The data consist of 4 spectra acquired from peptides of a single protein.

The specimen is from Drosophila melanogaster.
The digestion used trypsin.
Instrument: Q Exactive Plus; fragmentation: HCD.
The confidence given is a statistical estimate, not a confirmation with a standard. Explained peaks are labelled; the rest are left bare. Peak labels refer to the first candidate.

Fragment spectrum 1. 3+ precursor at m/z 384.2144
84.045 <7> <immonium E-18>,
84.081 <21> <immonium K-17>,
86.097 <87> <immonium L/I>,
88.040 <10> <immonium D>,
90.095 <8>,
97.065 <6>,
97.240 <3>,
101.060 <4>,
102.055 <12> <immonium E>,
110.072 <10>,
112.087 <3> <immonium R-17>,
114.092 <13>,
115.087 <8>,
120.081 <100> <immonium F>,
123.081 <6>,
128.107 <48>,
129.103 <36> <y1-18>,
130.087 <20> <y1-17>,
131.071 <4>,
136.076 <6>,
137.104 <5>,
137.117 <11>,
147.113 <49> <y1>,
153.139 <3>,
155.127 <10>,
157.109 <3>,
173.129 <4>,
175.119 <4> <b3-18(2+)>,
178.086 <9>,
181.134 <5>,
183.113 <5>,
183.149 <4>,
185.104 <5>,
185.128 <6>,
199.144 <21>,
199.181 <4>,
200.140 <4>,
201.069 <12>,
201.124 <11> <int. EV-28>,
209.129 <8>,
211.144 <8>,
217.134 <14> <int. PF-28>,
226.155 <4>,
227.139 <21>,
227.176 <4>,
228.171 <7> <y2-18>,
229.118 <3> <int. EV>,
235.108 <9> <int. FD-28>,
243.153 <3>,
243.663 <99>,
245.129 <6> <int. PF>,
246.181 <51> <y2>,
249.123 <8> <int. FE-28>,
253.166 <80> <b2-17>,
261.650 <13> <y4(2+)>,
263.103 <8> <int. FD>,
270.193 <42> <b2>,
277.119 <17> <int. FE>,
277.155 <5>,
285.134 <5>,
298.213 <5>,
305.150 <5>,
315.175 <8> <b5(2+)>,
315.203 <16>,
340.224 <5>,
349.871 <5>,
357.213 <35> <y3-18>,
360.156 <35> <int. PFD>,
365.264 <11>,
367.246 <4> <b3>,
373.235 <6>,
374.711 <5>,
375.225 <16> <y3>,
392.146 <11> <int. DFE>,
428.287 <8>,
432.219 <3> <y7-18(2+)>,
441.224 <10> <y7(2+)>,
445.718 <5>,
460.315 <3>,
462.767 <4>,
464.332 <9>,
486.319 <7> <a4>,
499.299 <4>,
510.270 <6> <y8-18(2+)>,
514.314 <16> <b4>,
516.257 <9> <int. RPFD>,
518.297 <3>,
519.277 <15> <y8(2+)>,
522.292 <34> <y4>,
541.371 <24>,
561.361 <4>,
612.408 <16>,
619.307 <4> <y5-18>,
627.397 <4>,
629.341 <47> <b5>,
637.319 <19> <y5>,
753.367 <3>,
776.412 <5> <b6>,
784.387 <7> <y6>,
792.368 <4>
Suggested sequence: LRPFDFEVK
Estimated confidence: 99%

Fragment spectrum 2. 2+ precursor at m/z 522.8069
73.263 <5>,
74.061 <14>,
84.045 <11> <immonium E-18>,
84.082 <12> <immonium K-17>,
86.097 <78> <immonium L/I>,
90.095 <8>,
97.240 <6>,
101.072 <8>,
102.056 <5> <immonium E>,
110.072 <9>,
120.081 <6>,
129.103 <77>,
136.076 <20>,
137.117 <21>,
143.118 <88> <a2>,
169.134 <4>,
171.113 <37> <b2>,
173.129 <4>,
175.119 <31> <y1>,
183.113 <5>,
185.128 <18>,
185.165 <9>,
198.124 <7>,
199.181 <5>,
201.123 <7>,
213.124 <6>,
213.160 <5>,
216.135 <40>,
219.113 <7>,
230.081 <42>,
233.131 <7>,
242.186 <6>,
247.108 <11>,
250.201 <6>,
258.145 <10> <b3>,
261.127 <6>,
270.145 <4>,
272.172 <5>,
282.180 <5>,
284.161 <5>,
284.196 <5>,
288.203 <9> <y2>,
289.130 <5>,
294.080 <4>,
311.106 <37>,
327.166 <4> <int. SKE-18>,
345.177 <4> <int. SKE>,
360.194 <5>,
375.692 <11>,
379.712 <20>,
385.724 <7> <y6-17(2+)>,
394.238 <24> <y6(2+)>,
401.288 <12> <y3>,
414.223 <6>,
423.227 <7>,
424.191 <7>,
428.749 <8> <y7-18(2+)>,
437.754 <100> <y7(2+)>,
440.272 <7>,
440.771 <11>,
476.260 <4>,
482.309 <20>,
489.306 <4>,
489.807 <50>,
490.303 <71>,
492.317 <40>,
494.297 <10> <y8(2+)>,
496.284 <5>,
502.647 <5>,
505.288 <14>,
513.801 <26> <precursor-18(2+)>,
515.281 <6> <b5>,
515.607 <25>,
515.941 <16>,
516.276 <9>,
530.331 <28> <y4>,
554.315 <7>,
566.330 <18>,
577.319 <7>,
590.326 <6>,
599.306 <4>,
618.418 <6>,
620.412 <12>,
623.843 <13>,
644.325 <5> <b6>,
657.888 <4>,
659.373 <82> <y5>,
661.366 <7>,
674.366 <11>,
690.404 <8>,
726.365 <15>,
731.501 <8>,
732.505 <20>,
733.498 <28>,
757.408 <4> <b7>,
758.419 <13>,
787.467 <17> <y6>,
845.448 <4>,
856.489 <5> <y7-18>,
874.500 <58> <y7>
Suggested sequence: GLSKEEILR
Estimated confidence: 99%

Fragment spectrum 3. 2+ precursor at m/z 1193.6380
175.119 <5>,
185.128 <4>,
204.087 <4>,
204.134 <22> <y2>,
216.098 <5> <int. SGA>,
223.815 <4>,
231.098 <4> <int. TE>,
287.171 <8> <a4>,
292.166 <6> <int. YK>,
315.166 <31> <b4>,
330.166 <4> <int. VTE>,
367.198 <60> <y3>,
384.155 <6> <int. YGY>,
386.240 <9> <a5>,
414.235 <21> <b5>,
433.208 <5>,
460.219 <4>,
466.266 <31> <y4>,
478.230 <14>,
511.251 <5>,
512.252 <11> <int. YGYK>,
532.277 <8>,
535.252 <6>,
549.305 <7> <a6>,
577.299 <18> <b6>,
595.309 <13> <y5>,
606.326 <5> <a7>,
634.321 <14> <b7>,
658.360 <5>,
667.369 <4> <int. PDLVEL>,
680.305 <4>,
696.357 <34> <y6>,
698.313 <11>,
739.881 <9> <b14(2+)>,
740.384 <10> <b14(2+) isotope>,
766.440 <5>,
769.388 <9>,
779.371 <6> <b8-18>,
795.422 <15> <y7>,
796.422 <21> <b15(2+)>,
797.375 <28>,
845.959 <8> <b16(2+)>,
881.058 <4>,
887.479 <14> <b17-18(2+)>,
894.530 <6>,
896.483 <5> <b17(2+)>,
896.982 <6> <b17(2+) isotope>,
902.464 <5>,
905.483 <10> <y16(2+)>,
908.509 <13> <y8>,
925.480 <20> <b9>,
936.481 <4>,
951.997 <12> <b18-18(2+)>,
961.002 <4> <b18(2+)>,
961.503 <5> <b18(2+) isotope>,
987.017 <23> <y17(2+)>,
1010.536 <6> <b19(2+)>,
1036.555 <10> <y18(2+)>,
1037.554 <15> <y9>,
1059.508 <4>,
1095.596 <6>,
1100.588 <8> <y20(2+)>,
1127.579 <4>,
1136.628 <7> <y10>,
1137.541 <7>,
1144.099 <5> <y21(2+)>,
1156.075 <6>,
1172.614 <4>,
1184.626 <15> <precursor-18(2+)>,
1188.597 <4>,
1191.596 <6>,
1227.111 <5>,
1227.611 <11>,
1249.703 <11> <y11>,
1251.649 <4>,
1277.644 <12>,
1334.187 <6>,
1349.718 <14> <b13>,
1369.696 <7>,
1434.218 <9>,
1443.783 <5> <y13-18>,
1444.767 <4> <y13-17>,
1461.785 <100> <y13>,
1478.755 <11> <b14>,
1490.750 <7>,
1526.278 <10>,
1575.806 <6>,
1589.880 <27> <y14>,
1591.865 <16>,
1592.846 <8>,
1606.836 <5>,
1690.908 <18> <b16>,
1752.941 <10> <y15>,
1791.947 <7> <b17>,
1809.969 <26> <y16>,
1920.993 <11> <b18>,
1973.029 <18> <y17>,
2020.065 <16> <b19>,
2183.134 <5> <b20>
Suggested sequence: VSGAVYGYKPDLVELVTEVYGK
Estimated confidence: 99%

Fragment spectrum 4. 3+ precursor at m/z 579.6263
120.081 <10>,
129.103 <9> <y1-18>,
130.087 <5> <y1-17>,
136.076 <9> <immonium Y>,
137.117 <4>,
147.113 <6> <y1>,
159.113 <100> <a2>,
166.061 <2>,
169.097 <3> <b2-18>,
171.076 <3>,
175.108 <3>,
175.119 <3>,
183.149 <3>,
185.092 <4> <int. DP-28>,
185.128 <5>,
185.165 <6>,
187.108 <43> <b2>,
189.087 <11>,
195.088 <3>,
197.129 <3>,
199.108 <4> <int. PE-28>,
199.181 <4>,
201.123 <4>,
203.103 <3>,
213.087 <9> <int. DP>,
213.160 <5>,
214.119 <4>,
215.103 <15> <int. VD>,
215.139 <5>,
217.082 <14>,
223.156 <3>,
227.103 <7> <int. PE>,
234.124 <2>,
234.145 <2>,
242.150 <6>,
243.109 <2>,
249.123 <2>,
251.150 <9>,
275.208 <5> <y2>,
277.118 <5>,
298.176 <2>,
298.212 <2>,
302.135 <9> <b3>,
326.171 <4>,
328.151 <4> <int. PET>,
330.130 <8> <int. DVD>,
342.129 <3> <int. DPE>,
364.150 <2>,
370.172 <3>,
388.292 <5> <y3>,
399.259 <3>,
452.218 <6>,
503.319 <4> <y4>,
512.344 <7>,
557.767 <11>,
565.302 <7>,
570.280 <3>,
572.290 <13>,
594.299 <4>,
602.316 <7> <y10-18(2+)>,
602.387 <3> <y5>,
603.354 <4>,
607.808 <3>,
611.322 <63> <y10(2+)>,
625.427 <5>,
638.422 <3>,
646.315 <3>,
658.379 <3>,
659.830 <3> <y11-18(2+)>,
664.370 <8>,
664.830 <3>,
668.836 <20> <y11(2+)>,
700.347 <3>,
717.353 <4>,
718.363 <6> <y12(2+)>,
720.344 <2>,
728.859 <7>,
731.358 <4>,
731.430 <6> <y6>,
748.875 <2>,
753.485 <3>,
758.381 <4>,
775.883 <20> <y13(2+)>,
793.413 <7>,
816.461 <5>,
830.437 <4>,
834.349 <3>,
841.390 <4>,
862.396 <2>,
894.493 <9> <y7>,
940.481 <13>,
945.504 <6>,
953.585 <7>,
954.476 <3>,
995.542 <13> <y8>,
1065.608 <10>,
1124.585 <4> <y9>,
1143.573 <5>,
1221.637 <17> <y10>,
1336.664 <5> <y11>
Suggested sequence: SVDVDPETYEVDIKK
Estimated confidence: 99%

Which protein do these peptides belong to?
Sphingosine-1-phosphate lyase (Sply, Q9V7Y2).

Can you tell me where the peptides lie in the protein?
GLSKEEILR (107-115), VSGAVYGYKPDLVELVTEVYGK (133-154), SVDVDPETYEVDIKK (247-261), LRPFDFEVK (323-331).

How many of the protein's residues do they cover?
Residue count: 55 covered of 545 total (10%).